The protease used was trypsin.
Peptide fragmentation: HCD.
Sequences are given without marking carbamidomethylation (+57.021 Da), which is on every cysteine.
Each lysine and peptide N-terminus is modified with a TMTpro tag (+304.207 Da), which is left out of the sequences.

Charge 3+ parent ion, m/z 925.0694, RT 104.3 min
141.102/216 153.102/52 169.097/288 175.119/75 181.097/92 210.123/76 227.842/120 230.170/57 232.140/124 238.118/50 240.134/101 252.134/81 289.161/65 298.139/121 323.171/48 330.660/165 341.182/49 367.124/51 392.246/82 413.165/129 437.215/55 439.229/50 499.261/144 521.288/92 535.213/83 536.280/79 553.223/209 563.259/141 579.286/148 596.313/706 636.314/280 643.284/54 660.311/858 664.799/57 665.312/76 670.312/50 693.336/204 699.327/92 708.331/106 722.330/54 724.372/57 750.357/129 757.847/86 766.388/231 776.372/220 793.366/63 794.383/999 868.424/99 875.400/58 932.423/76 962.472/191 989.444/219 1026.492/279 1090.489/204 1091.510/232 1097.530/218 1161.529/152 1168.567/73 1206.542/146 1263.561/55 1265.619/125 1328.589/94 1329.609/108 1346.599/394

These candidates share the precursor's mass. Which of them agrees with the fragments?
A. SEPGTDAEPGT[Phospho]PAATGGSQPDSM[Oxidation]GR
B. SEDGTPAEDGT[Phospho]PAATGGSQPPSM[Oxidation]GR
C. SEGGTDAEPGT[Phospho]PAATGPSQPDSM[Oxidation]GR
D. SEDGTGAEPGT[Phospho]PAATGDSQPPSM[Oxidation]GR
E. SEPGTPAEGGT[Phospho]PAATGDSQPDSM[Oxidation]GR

B - SEDGTPAEDGT[Phospho]PAATGGSQPPSM[Oxidation]GR. Totals of matched b and y ions: 6 for A, 21 for B, 4 for C, 11 for D and 4 for E.

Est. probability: 0.99
Fragment annotation:
141.102  internal PA-28
169.097  internal PA
175.119  y1
232.140  y2
240.134  internal PAA
298.139  internal PAE
323.171  internal QPP
330.660  y6^2
341.182  internal PAAT
392.246  b1
413.165  internal PAED
499.261  y5-64
521.288  b2
563.259  y5
596.313  y6-64
636.314  b3
643.284  y6-17
660.311  y6
665.312  y14^2
693.336  b4
724.372  y7-64
766.388  a5
776.372  b5-18
794.383  b5
868.424  y9-64
875.400  y8
932.423  y9
962.472  b7
989.444  y10
1026.492  y11-64
1090.489  y11
1091.510  b8
1097.530  y12-64
1161.529  y12
1168.567  y13-64
1206.542  b9
1263.561  b10
1265.619  y14-64
1329.609  y14
1346.599  b11-98